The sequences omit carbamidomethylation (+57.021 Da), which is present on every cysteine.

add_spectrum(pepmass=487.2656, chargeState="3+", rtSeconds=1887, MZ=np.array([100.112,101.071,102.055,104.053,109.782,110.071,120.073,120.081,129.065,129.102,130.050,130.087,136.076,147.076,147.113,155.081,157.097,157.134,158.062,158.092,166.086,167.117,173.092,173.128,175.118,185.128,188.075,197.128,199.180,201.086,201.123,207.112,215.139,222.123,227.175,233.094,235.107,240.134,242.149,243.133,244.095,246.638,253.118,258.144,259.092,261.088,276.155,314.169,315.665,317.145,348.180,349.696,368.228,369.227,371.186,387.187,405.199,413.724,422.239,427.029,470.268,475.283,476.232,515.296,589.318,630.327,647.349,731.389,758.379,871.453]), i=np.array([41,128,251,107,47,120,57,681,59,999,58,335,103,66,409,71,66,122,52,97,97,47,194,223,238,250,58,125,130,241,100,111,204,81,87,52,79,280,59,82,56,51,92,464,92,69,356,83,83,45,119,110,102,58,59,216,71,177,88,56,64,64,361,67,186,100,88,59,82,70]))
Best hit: [-17.0265]-QKKFDQLLAEEK, 99%
Modified residues: cyclisation to pyroglutamate on the N-terminus; Formula: C66H106N16O21; Precursor mass error: +2.1 ppm; Bond coverage: 10 of 11; Stretches of unproven order: Q1-K2
Peak identities:
m/z 101.071: Q immonium
m/z 102.055: E immonium
m/z 120.081: F immonium
m/z 129.102: y1-H2O
m/z 130.087: y1-NH3
m/z 147.113: y1
m/z 222.123: b2-H2O
m/z 240.134: b2
m/z 258.144: y2-H2O
m/z 276.155: y2
m/z 314.169: int LAE
m/z 315.665: b5^2+
m/z 368.228: b3
m/z 387.187: y3-H2O
m/z 405.199: y3
m/z 476.232: y4
m/z 515.296: b4
m/z 589.318: y5
m/z 630.327: b5
m/z 758.379: b6

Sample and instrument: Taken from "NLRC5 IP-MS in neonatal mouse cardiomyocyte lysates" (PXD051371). Taxon: Mus musculus. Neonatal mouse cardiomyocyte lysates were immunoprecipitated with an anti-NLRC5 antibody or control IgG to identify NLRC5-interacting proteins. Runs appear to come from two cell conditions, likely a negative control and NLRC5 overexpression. Lysates immunoprecipitated with anti-NLRC5 or rabbit IgG on protein A/G magnetic beads, SDS-PAGE, digestion; nanoLC C18 60 min gradient on Easy nLC 1200, data-dependent acquisition on Q Exactive HF. Digestion enzyme: trypsin. Fragmentation by HCD; spectra measured on Q Exactive HF.